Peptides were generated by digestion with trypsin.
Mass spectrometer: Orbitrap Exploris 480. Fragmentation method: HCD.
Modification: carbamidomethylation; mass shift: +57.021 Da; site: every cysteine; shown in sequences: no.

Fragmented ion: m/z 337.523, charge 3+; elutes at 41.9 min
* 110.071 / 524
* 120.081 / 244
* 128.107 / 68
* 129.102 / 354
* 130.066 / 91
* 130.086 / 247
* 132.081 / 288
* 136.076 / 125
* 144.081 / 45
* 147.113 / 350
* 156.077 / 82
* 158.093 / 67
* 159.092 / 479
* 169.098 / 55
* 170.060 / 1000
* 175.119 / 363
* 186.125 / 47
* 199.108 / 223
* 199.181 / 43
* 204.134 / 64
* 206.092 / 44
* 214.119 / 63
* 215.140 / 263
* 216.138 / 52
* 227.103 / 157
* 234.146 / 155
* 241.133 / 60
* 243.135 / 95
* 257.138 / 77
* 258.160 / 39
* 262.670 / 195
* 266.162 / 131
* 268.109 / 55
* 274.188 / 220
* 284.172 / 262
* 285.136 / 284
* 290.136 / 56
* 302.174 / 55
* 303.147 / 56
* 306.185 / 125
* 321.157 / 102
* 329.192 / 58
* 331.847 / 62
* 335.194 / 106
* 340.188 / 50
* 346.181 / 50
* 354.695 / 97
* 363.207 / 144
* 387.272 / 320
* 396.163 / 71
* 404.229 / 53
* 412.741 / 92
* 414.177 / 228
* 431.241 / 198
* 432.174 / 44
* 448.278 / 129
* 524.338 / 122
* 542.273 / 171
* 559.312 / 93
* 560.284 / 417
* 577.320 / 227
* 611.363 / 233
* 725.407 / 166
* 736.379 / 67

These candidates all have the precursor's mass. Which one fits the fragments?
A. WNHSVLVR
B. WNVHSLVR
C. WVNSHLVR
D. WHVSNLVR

Final answer: C, WVNSHLVR.

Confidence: firm
Assignments: y_1 at 175.119 | y_2 at 274.188 | y_3 at 387.272 | y_4^2 at 262.670 | y_5 at 611.363 | y_5^2 at 306.185 | y_6 at 725.407 | y_6^2 at 363.207 | y_7^2 at 412.741 | y_1-NH3 at 158.093 | y_6-NH3^2 at 354.695 | y_7-NH3^2 at 404.229 | a_2 at 258.160 | prec-NH3^3 at 331.847 | H immonium at 110.071 | W immonium at 159.092